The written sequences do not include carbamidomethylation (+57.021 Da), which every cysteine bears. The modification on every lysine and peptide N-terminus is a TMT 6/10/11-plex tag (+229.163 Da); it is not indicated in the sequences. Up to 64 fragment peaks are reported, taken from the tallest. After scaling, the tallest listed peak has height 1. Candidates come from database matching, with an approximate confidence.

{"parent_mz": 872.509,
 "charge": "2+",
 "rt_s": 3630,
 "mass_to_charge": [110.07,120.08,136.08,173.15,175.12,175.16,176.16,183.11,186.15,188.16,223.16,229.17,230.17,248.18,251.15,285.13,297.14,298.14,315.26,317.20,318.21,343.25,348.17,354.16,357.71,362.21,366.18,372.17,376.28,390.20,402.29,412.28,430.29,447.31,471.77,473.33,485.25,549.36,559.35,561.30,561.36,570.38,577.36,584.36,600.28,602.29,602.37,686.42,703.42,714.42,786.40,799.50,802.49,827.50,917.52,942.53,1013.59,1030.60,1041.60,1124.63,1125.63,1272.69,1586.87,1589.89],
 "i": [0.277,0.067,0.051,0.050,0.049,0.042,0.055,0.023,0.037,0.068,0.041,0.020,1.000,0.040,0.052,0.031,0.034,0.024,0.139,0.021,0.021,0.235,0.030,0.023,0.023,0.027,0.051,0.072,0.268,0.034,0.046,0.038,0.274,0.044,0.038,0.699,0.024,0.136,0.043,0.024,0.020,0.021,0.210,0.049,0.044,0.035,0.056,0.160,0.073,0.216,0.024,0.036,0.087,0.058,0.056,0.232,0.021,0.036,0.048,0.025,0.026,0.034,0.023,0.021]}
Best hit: LSFHLDVTEPK (confident)
Mods: only the fixed ones
Share of listed intensity explained: 84%
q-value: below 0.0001
Protein's organism: Mus musculus
Measured neutral mass: 1743.003 Da
Ions assigned: 110.07 -> imm. H, 120.08 -> imm. F, 223.16 -> int(HL-CO), 230.17 -> tag ion, 251.15 -> int(HL), 285.13 -> int(FH), 315.26 -> a1, 343.25 -> b1, 354.16 -> int(SFH-H2O), 366.18 -> int(HLD), 372.17 -> int(SFH), 376.28 -> y1, 402.29 -> a2, 412.28 -> b2-H2O, 430.29 -> b2, 471.77 -> b6²⁺, 473.33 -> y2, 485.25 -> int(SFHL), 549.36 -> a3, 559.35 -> b3-H2O, 577.36 -> b3, 584.36 -> y3-H2O, 602.37 -> y3, 686.42 -> a4, 703.42 -> y4, 714.42 -> b4, 799.50 -> a5, 802.49 -> y5, 827.50 -> b5, 917.52 -> y6, 942.53 -> b6, 1030.60 -> y7, 1041.60 -> b7, 1124.63 -> b8-H2O, 1125.63 -> b8-H2O isotope

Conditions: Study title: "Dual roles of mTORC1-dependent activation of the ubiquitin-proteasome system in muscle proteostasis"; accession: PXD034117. The material is from Mus musculus. Recorded for this sample: material: skeletal muscle. enzyme=trypsin. Instrument: Q Exactive HF.